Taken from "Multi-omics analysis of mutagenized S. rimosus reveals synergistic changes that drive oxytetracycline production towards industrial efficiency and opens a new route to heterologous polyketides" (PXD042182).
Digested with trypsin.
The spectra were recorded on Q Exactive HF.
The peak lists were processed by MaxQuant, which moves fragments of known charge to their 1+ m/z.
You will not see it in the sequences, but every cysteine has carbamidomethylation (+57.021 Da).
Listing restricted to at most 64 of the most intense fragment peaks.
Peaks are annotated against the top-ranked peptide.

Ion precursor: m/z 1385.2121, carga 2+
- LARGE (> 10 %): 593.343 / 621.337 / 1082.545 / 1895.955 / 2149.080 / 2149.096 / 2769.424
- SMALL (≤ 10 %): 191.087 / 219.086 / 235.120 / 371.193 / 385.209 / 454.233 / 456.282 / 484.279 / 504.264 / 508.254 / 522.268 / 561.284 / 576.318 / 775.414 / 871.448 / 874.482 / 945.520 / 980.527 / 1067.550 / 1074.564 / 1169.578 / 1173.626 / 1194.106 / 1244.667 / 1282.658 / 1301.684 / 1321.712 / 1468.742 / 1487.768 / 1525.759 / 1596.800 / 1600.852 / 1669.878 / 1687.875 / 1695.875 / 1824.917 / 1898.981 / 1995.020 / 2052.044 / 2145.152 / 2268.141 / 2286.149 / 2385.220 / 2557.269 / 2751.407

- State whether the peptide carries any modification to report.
  None to report.

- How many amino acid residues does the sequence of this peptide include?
  28 residues long.

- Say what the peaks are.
  internal HP	235.120
internal VGDV	371.193
b4	385.209
internal PGVAE	454.233
a5	456.282
b5	484.279
y4	504.264
internal PNPGGV	522.268
y5	561.284
a6	593.343
b6	621.337
b8	775.414
y9	871.448
b9	874.482
b10	945.520
b11	1074.564
y11	1082.545
y12	1169.578
b12	1173.626
b13	1244.667
y13	1282.658
b14	1301.684
y14	1468.742
b15	1487.768
y15	1525.759
y16	1596.800
b16	1600.852
b17-H2O	1669.878
b17	1687.875
y17	1695.875
y18	1824.917
y19	1895.955
b19	1898.981
y20	1995.020
y21	2052.044
y22	2149.080
y23-H2O	2268.141
y23	2286.149
y24	2385.220
y26	2557.269
parent	2769.424

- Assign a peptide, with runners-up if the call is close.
  IVGDVHPGVAEVAGWLSPNPGGVGPMTR [99%]

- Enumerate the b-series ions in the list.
  b4, b5, b6, b8, b9, b10, b11, b12, b13, b14, b15, b16, b17 and b19.

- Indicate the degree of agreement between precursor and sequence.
  Theoretical m/z = 1385.2107, thus error = +1.0 ppm.